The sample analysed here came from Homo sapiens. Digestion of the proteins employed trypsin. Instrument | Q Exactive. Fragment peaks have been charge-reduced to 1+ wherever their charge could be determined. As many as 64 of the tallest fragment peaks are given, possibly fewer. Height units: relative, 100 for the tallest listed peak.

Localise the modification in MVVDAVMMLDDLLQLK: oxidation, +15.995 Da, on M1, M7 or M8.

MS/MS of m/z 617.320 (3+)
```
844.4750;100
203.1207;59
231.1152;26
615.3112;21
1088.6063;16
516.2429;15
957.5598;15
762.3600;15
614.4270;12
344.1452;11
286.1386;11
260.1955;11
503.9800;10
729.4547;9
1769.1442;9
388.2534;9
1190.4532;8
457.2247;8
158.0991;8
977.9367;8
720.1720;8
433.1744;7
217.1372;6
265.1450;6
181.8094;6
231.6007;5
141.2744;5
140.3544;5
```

Supporting ion data: b7 at 762.3600 and y9 at 1088.6063. Fit: M7, not M8. Modification at M7 explains b2 at 231.1152, b5 at 516.2429 and b6 at 615.3112; modification at M1 does not. The modification lies on M7, hence MVVDAVM[Oxidation]MLDDLLQLK.

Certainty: 0.95
Marked peaks:
m/z 844.4750: y7
m/z 203.1207: a2
m/z 231.1152: b2
m/z 615.3112: b6
m/z 1088.6063: y9
m/z 516.2429: b5
m/z 957.5598: y8
m/z 762.3600: b7
m/z 614.4270: y5
m/z 344.1452: internal-LDD
m/z 286.1386: internal-VDA
m/z 260.1955: y2
m/z 729.4547: y6
m/z 388.2534: y3
m/z 457.2247: internal-LDDL
m/z 433.1744: internal-DAVM[Oxidation]